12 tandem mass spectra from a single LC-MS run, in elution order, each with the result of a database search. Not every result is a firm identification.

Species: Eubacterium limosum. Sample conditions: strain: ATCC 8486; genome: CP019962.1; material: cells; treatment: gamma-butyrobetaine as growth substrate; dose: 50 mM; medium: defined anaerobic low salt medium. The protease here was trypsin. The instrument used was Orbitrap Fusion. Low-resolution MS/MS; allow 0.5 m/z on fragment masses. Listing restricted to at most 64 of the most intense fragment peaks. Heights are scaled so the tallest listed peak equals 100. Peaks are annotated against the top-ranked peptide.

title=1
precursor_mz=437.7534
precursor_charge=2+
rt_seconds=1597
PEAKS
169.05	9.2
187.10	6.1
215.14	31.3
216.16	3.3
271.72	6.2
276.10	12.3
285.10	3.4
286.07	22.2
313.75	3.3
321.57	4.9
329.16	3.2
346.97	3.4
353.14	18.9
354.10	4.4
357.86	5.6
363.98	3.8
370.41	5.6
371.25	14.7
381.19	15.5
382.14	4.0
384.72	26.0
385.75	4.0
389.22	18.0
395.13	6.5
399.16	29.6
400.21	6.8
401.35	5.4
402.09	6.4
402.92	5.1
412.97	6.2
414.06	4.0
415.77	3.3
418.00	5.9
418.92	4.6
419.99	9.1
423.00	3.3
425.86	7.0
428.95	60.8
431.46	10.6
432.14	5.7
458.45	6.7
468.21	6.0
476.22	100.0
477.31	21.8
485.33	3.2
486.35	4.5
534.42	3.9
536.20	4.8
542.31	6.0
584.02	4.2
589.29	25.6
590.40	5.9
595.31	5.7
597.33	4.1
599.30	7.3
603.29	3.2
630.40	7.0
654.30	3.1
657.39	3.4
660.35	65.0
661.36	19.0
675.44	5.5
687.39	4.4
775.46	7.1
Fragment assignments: 276.10 = y(2) +TR, 389.22 = y(3) +L, 476.22 = y(4) +S, 589.29 = y(5) +L, 660.35 = y(6) +A, 775.46 = y(7) +D, 215.14 = b(2) +VD, 286.07 = b(3) +A, 399.16 = b(4) +L, 486.35 = b(5) +S, 599.30 = b(6) +L, 381.19 = b(4)-H2O, 468.21 = b(5)-H2O, 187.10 = a(2), 371.25 = y(3)-H2O or a(4), 428.95 = p-H2O²⁺, 382.14 = b(4)-H2O iso1, 400.21 = b(4) iso1, 477.31 = y(4) iso1, 590.40 = y(5) iso1, 661.36 = y(6) iso1
Candidates:
#1 VDALSLTR (99%)

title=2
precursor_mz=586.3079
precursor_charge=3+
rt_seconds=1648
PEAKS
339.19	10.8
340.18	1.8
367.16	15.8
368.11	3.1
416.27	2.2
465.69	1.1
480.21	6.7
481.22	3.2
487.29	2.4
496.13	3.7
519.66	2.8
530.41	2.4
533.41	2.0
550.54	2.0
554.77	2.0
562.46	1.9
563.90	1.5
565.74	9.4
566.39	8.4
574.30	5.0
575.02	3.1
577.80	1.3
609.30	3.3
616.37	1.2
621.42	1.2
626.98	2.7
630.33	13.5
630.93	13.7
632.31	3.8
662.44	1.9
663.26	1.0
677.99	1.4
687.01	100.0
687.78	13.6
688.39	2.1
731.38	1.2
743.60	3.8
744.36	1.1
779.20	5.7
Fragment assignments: 416.27 = y(3) +QIR, 487.29 = y(4) +A, 530.41 = y(9)²⁺, 565.74 = y(10)²⁺ +A, 630.33 = y(11)²⁺ +E, 687.01 = y(12)²⁺ +L, 743.60 = y(13)²⁺ +I, 779.20 = y(14)²⁺ +A, 367.16 = b(4)-H2O, 480.21 = b(5)-H2O, 609.30 = b(6)-H2O, 368.11 = b(4)-H2O iso1
Candidates:
#1 EAAILEAEADKEAQIR (99%)

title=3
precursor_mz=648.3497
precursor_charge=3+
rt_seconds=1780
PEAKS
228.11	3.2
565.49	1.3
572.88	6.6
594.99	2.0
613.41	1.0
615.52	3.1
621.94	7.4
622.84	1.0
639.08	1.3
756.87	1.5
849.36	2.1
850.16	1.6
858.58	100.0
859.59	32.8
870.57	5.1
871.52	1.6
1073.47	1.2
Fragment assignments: 858.58 = y(16)²⁺, 572.88 = y(16)³⁺, 228.11 = b(2) +VK, 870.57 = b(16)²⁺, 849.36 = y(16)-H2O²⁺
Candidates:
#1 VKPEDADSIIKDTVLDGK (60%)
#2 something unlisted (40%)

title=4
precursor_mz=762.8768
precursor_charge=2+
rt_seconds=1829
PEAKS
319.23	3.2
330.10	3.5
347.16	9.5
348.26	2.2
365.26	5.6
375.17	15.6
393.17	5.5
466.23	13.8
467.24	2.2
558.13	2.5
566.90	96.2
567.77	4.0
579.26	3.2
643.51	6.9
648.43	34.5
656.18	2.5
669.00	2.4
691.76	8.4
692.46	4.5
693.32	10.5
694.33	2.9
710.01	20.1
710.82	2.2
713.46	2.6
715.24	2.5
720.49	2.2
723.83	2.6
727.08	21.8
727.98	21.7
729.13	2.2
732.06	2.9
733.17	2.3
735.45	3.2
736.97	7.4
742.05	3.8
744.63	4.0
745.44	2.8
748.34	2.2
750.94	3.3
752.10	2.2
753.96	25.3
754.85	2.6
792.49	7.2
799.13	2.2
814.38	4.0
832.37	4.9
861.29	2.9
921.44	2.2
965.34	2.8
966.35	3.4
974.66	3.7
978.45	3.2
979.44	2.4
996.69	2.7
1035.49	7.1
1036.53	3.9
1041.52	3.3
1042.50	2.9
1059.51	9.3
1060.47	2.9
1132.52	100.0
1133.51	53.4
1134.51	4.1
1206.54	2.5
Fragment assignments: 319.23 = y(3) +GSR, 466.23 = y(4) +F, 579.26 = y(5) +I, 693.32 = y(6) +N, 792.49 = y(7) +V, 921.44 = y(8) +E, 978.45 = y(9) +G, 1035.49 = y(10) +G, 1132.52 = y(11) +P, 566.90 = y(11)²⁺, 648.43 = y(12)²⁺ +Y, 691.76 = y(13)²⁺ +S, 393.17 = b(4), 832.37 = b(9), 1059.51 = b(11) +NI, 1206.54 = b(12) +F, 375.17 = b(4)-H2O, 715.24 = b(8)-H2O, 814.38 = b(9)-H2O, 1041.52 = b(11)-H2O, 365.26 = a(4), 753.96 = p-H2O²⁺, 467.24 = y(4) iso1, 694.33 = y(6) iso1, 979.44 = y(9) iso1, 1036.53 = y(10) iso1, 1060.47 = b(11) iso1, 1133.51 = y(11) iso1
Candidates:
#1 AASYPGGEVNIFGSR (99%)

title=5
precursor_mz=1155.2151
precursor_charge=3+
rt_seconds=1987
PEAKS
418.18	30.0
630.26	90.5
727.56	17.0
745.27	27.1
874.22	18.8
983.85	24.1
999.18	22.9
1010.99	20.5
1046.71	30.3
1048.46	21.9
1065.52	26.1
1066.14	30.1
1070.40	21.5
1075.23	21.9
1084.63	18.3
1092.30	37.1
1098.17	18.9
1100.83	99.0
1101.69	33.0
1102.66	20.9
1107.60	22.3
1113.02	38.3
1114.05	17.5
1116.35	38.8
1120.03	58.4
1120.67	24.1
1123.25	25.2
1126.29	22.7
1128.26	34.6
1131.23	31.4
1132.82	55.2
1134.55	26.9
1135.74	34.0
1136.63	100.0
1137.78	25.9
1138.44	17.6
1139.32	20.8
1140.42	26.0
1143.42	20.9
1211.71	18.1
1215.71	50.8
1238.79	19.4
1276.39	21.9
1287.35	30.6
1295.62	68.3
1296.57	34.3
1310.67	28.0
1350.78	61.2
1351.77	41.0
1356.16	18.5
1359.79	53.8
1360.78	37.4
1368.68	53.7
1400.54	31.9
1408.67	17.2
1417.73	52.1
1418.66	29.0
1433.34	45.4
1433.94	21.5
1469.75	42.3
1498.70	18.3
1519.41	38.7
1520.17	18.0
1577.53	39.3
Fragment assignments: 418.18 = y(4), 630.26 = y(6) +PD, 745.27 = y(7) +D, 1368.68 = y(14), 983.85 = y(19)²⁺, 1065.52 = y(20)²⁺ +Y, 1100.83 = y(21)²⁺ +A, 1136.63 = y(22)²⁺ +A, 1215.71 = y(24)²⁺ +GT, 1295.62 = y(25)²⁺ +C[Carbamidomethyl], 1359.79 = y(26)²⁺ +Q, 1433.34 = y(27)²⁺ +F, 1519.41 = y(29)²⁺ +TA, 1048.46 = b(19)²⁺, 1132.82 = b(21)²⁺ +AP, 1310.67 = b(25)²⁺, 1417.73 = b(27)²⁺ +VD, 1075.23 = b(20)-H2O²⁺, 1408.67 = b(27)-H2O²⁺
Candidates:
#1 TPLDTAFQC[Carbamidomethyl]GTAAYTERPDAPTALAVDPDGSVR (90%)

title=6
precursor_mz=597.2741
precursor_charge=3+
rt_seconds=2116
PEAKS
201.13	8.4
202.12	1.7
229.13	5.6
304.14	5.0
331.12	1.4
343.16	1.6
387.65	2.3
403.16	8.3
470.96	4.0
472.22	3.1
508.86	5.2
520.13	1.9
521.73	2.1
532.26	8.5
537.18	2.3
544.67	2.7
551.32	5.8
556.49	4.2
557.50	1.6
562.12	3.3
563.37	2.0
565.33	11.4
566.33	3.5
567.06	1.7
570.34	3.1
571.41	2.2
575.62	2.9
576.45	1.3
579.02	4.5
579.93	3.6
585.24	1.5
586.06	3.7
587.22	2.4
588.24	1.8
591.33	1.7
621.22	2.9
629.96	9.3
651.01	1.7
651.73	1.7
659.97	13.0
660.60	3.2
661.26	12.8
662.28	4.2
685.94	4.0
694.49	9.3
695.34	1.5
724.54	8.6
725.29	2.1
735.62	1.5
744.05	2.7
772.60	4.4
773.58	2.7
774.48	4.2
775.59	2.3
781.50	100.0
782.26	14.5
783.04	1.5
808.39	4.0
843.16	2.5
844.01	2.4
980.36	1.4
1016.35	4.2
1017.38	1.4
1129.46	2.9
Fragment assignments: 304.14 = y(2) +ER, 403.16 = y(3) +V, 532.26 = y(4) +E, 661.26 = y(5) +E, 774.48 = y(6) +L, 387.65 = y(6)²⁺, 659.97 = y(10)²⁺, 724.54 = y(11)²⁺ +E, 781.50 = y(12)²⁺ +N, 229.13 = b(2) +DI, 343.16 = b(3) +N, 472.22 = b(4) +E, 1016.35 = b(8), 1129.46 = b(9) +L, 565.33 = b(9)²⁺, 629.96 = b(10)²⁺ +E, 694.49 = b(11)²⁺ +E, 744.05 = b(12)²⁺ +V, 808.39 = b(13)²⁺ +E, 201.13 = a(2), 662.28 = y(5) iso1, 775.59 = y(6) iso1, 1017.38 = b(8) iso1
Candidates:
#1 DINEFHEMLEEVER (99%)

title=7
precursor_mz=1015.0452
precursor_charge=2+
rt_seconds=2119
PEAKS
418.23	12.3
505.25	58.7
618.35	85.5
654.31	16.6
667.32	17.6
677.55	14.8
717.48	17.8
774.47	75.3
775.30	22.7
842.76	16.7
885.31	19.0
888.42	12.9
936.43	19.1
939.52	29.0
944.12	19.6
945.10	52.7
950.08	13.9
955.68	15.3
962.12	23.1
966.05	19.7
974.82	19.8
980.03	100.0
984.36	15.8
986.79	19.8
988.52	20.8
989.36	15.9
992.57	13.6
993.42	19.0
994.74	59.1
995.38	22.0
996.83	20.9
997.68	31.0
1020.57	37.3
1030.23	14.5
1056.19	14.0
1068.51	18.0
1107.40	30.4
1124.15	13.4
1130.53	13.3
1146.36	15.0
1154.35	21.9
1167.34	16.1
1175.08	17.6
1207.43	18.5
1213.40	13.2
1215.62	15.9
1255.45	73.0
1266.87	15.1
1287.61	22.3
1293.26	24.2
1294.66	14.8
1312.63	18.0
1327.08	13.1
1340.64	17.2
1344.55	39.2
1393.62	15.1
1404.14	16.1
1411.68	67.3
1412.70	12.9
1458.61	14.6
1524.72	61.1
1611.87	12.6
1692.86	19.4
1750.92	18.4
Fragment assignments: 418.23 = y(4), 505.25 = y(5) +S, 618.35 = y(6) +L, 717.48 = y(7) +V, 774.47 = y(8) +G, 1215.62 = y(12), 1344.55 = y(13) +E, 885.31 = b(8), 1255.45 = b(11) +EQL, 1312.63 = b(12) +G, 1411.68 = b(13) +V, 1524.72 = b(14) +L, 1611.87 = b(15) +S, 667.32 = b(6)-H2O, 1294.66 = b(12)-H2O, 1393.62 = b(13)-H2O, 1692.86 = b(16)-H2O, 1750.92 = b(17)-NH3, 775.30 = y(8) iso1, 1412.70 = b(13) iso1
Candidates:
#1 LTEEVLEAEQLGVLSVGSR (90%)

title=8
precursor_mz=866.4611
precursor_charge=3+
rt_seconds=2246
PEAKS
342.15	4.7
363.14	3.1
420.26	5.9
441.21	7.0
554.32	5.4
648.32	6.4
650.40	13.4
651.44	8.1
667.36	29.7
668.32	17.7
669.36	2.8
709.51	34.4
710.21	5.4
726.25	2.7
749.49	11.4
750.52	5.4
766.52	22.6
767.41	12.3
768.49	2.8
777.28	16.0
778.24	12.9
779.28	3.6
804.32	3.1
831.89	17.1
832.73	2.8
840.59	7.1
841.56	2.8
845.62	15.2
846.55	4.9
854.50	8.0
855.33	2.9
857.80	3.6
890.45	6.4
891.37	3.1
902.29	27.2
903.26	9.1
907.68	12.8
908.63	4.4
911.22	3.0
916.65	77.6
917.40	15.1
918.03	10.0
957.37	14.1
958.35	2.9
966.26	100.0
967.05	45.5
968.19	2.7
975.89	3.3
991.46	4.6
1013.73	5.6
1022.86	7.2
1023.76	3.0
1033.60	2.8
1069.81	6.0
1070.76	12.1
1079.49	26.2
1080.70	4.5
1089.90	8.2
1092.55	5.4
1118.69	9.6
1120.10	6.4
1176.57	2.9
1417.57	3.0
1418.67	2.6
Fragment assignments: 363.14 = y(3) +TDK, 420.26 = y(4) +G, 648.32 = y(6) +DL, 777.28 = y(7) +E, 890.45 = y(8) +I, 1092.55 = y(10) +TT, 916.65 = y(17)²⁺, 966.26 = y(18)²⁺ +V, 1079.49 = y(20)²⁺ +LI, 342.15 = b(3) +NNL, 441.21 = b(4) +V, 554.32 = b(5) +L, 667.36 = b(6) +I, 766.52 = b(7) +V, 854.50 = b(16)²⁺, 911.22 = b(17)²⁺ +I, 1089.90 = b(20)²⁺ +EDL, 709.51 = y(13)-H2O²⁺, 907.68 = y(17)-H2O²⁺, 650.40 = b(6)-NH3, 749.49 = b(7)-NH3, 902.29 = b(17)-H2O²⁺, 845.62 = b(16)-H2O²⁺ or b(8)-H2O, 750.52 = b(7)-NH3 iso1, 767.41 = b(7) iso1, 891.37 = y(8) iso1
Candidates:
#1 NNLVLIVPQGNTEITTIEDLGTDK (99%)

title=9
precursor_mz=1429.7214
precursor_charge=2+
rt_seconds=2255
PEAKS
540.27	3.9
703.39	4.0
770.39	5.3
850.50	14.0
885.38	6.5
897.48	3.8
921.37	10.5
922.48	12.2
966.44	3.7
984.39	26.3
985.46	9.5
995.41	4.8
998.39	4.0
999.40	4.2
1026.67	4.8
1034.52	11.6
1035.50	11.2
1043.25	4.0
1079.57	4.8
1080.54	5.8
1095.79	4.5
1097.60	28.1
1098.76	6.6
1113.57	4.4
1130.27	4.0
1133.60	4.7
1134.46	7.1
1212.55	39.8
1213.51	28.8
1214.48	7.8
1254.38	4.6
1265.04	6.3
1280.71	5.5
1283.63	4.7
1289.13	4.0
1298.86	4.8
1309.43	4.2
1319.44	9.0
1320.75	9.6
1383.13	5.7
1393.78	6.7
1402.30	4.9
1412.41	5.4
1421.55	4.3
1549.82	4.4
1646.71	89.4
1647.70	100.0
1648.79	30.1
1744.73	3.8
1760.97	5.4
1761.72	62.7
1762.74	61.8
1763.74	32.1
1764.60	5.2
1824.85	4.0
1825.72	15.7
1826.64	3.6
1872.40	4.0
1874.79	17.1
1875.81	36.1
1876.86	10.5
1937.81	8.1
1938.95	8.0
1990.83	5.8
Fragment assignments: 850.50 = y(7), 921.37 = y(8) +A, 1034.52 = y(9) +L, 1133.60 = y(10) +V, 1319.44 = y(12) +GE, 1646.71 = y(15) +PET, 1761.72 = y(16) +D, 1874.79 = y(17) +I, 770.39 = b(8), 885.38 = b(9) +D, 984.39 = b(10) +V, 1097.60 = b(11) +I, 1212.55 = b(12) +D, 1309.43 = b(13) +P, 1824.85 = b(18), 1937.81 = b(19) +L, 703.39 = y(6)-H2O, 1744.73 = y(16)-NH3, 966.44 = b(10)-H2O, 1079.57 = b(11)-H2O, 1080.54 = b(11)-NH3, 1421.55 = b(14)-NH3, 1990.83 = b(20)-H2O, 985.46 = b(10) iso1, 1098.76 = b(11) iso1, 1213.51 = b(12) iso1, 1647.70 = y(15) iso1, 1762.74 = y(16) iso1, 1938.95 = b(19) iso1
Candidates:
#1 ITGQVAAEDVIDPETGEVLAEEGQIFK (90%)

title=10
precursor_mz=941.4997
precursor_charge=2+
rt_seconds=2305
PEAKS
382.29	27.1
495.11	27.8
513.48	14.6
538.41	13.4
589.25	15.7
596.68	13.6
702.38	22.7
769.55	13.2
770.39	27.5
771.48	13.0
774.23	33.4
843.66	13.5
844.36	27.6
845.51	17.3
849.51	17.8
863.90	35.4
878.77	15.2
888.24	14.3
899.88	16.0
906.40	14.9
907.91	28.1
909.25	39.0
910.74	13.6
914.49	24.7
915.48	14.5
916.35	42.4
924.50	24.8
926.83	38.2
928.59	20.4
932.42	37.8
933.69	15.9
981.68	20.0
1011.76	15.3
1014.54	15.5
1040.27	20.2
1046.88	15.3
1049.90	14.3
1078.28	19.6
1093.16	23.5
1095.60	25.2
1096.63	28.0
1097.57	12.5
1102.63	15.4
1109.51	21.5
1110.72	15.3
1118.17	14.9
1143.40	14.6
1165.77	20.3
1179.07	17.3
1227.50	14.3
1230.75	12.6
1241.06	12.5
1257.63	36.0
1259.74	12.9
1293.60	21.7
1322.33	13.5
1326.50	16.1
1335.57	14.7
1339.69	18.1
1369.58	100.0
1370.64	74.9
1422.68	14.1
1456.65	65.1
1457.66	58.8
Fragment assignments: 589.25 = y(5), 702.38 = y(6) +L, 844.36 = y(8) +AA, 1014.54 = y(10) +AV, 1143.40 = y(11) +E, 1369.58 = y(13) +PE, 1456.65 = y(14) +S, 849.51 = y(17)²⁺ +GAL, 1109.51 = b(12), 1293.60 = b(14) +AL, 1422.68 = b(15) +E, 932.42 = p-H2O²⁺, 845.51 = y(8) iso1, 1370.64 = y(13) iso1, 1457.66 = y(14) iso1
Candidates:
#1 LAGALSPEEAVAALEAVDR (98%)

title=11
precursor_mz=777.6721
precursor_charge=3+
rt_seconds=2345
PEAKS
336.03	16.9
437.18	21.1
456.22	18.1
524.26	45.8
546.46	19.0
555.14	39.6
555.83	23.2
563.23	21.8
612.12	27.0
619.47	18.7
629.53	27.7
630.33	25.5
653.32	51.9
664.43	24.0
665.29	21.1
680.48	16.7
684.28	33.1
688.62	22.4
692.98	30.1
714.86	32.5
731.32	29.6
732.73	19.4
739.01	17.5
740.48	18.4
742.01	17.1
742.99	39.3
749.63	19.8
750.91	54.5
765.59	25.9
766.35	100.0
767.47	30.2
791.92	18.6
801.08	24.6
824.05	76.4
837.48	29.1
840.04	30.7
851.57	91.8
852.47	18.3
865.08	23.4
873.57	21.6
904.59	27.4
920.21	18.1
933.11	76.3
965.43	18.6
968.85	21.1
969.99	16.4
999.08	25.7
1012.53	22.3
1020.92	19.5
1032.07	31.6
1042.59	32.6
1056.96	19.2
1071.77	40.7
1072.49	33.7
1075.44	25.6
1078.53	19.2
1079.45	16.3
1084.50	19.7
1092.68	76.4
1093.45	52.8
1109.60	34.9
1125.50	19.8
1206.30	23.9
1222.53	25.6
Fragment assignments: 524.26 = y(4), 653.32 = y(5) +E, 766.35 = y(6) +L, 837.48 = y(7) +A, 965.43 = y(8) +Q, 1125.50 = y(9) +C[Carbamidomethyl], 563.23 = y(9)²⁺, 664.43 = y(11)²⁺ +AM, 714.86 = y(12)²⁺ +T, 801.08 = y(14)²⁺ +GD, 851.57 = y(15)²⁺ +T, 933.11 = y(16)²⁺ +Y, 1071.77 = y(18)²⁺ +FM, 336.03 = b(3) +STF, 731.32 = b(6) +MYT, 1075.44 = b(10), 840.04 = b(15)²⁺, 904.59 = b(16)²⁺ +E, 968.85 = b(17)²⁺ +E, 1042.59 = b(18)²⁺ +F, 739.01 = b(13)-H2O²⁺, 767.47 = y(6) iso1
Candidates:
#1 STFMYTGDTAMC[Carbamidomethyl]QALEEFTK (99%)

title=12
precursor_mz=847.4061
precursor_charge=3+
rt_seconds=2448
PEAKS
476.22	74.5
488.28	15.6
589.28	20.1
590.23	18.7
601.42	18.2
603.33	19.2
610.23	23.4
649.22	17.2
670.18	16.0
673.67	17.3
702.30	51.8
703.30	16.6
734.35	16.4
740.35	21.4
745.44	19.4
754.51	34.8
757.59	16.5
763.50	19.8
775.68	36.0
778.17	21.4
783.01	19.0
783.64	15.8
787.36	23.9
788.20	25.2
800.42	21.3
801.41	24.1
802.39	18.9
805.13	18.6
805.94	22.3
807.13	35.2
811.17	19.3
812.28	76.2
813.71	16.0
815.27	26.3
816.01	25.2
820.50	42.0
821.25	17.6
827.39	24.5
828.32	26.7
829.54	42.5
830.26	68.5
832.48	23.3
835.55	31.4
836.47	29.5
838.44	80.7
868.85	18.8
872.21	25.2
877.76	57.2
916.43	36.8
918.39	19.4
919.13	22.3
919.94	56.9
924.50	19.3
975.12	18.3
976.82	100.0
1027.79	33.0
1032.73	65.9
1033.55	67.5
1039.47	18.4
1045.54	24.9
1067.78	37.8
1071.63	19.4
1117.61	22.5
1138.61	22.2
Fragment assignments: 476.22 = y(4), 589.28 = y(5) +I, 702.30 = y(6) +L, 801.41 = y(7) +V, 916.43 = y(8) +D, 812.28 = y(15)²⁺, 877.76 = y(16)²⁺ +M, 488.28 = b(5), 787.36 = b(8) +IGE, 918.39 = b(9) +M, 610.23 = b(12)²⁺ +SDV, 919.94 = b(18)²⁺, 976.82 = b(19)²⁺ +L, 1045.54 = y(9)-H2O, 601.42 = b(6) or b(12)-H2O²⁺, 703.30 = y(6) iso1
Candidates:
#1 SGVMLIGEMSDVNGSFDVLIDDAR (90%)